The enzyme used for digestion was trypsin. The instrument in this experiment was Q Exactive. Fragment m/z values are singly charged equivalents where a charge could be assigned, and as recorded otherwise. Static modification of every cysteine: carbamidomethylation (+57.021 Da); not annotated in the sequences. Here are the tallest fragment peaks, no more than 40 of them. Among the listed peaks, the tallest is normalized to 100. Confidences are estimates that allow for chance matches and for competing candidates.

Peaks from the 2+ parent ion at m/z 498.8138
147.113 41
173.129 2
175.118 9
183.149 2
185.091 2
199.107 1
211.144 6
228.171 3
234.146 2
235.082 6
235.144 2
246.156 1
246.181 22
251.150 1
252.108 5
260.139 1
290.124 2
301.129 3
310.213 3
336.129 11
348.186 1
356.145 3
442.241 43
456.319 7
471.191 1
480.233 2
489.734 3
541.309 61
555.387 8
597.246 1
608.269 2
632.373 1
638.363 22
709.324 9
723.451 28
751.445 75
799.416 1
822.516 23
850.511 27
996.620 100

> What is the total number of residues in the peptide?
Residues: 9.

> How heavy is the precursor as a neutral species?
995.613 Da, where the mass equals 2 times (m/z − 1.00728).

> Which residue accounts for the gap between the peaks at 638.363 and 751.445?
It works out to 113.082, which fits leucine or isoleucine (L/I) (residue mass 113.084).

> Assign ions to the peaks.
147.113 y1 +K; 246.181 y2 +V; 456.319 y4 +PL; 555.387 y5 +V; 442.241 b4; 541.309 b5 +V; 638.363 b6 +P; 751.445 b7 +L; 850.511 b8 +V; 228.171 y2-H2O; 723.451 a7; 822.516 a8; 996.620 precursor; 183.149 internal-PL-CO; 211.144 internal-PL; 310.213 internal-VPL

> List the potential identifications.
RAVDVPLVK
Estimated confidence: very strong, 99%

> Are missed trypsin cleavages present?
1 missed, following R1.

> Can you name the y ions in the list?
y1, y2, y4 and y5.

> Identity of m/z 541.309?
The peak at m/z 541.309 belongs to b5, i.e. the first 5 residues (RAVDV), charge 1+.

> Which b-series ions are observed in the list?
b4, b5, b6, b7 and b8.